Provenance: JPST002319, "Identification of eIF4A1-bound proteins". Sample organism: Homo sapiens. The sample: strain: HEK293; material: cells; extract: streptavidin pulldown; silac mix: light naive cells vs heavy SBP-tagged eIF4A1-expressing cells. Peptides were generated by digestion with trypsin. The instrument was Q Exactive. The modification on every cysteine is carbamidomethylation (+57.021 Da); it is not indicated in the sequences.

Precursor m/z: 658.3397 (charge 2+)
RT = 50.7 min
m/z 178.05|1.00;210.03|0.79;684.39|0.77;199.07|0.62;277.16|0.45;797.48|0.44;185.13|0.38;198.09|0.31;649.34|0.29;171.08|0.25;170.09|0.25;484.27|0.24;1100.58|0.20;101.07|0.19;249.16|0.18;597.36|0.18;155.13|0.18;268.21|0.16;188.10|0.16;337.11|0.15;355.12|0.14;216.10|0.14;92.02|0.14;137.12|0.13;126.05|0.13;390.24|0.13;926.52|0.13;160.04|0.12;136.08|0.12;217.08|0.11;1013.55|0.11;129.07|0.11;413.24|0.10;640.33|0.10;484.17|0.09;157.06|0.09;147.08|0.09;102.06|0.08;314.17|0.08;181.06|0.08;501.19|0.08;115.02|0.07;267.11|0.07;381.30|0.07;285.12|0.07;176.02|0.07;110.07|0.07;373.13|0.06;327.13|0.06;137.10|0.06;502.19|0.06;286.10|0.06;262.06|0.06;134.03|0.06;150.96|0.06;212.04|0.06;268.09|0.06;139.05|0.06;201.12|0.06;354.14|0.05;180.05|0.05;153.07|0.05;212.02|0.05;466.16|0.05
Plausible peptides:
- QSSSEISLAVER(+10.01) [0.99]
Chemical formula: C47[13C]6H92N12[15N]4O22
Precursor error: -0.5 ppm
Cleavages seen: 10 of 11
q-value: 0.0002
Order not fixed by the main ion series: Q1-S2
Peak identities:
101.07	a1
102.06	immonium E
185.13	y1
188.10	a2
198.09	b2-H2O
199.07	b2-NH3
201.12	internal IS
216.10	b2
217.08	internal SE
285.12	b3-H2O
286.10	b3-NH3
314.17	y2
373.13	b4-NH3
390.24	y7-H2O^2
413.24	y3
484.27	y4
501.19	b5-H2O
597.36	y5
649.34	prec-H2O^2
684.39	y6
797.48	y7
926.52	y8
1013.55	y9
1100.58	y10